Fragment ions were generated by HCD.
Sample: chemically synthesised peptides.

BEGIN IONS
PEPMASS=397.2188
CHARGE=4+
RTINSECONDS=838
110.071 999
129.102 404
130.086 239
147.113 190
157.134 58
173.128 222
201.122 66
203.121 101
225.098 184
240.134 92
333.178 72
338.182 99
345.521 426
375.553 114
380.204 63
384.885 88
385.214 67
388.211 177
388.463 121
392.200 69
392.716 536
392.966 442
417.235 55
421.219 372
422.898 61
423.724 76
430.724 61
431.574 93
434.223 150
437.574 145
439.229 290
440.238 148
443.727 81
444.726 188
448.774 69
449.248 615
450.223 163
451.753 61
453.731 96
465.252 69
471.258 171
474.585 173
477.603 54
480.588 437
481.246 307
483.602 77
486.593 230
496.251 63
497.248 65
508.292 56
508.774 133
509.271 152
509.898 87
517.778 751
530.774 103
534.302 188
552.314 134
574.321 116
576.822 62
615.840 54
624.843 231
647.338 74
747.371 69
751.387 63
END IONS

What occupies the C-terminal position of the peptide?
K, lysine.

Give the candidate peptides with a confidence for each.
HSLTIHGRIHTGEK
Confidence in the match: 0.99

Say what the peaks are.
immonium H	110.07
y1-H2O	129.10
y1-NH3	130.09
y1	147.11
SL-CO internal	173.13
SL internal	201.12
b2	225.10
y3	333.18
b3	338.18
y9+++	345.52
b10+++	384.89
precursor-H2O++++	392.72
precursor-NH3++++	392.97
b4-H2O	421.22
y4	434.22
b12+++	437.57
b4	439.23
y8-H2O++	440.24
y8++	449.25
b8++	451.75
b13+++	480.59
y13+++	483.60
b9++	508.29
y9-H2O++	508.77
y9-H2O++ isotope	509.27
y9++	517.78
b5-H2O	534.30
b5	552.31
y10++	574.32
b10++	576.82
y11-H2O++	615.84
y11++	624.84
b12-NH3++	647.34

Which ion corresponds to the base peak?
m/z 110.071 is assigned as immonium H, that is, the immonium ion of histidine.

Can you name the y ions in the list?
y1, y3, y4, y8, y9, y10, y11 and y13.

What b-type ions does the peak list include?
b2, b3, b4, b5, b8, b9, b10, b12 and b13.

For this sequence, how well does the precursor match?
Theory gives m/z 397.2194; the error is then -1.5 ppm.